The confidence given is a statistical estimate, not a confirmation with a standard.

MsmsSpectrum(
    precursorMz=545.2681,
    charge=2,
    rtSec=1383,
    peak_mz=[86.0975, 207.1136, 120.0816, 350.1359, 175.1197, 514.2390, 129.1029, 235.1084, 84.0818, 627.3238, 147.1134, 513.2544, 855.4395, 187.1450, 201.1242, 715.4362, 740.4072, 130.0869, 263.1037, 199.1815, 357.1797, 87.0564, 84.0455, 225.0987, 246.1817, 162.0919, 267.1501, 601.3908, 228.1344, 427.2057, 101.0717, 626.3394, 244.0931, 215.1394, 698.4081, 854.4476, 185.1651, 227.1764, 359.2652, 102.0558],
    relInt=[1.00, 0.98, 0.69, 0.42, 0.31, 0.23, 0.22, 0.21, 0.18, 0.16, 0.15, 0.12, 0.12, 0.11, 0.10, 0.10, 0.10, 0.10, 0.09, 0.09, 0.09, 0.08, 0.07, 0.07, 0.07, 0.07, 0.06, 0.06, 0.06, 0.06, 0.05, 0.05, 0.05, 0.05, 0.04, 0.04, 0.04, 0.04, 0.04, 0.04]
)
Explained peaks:
175.1197: y1
427.2057: y3
514.2390: y4
627.3238: y5
740.4072: y6
855.4395: y7
235.1084: b2
350.1359: b3
207.1136: a2
199.1815: internal-LI-CO
201.1242: internal-IS
225.0987: internal-SH
227.1764: internal-LI
263.1037: internal-FD
86.0975: imm(L/I)
120.0816: imm(F)
Candidates:
1) SFDLISHN(deam)R, 98%
Chemical formula: C47H72N14O16
Theoretical neutral mass: 1088.5251 Da
Share of listed intensity explained: 71%
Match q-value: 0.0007
Stretches of unproven order: S1-F2, H7-N8

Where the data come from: This sample is of Homo sapiens origin. Conditions of this sample: strain: HEK293T; material: mitochondrial lysate pull-down; treatment: bait: TRAP1 E115A/R402A (low ATPase). The proteins had been digested by trypsin. How were the spectra acquired? On Q Exactive, using HCD.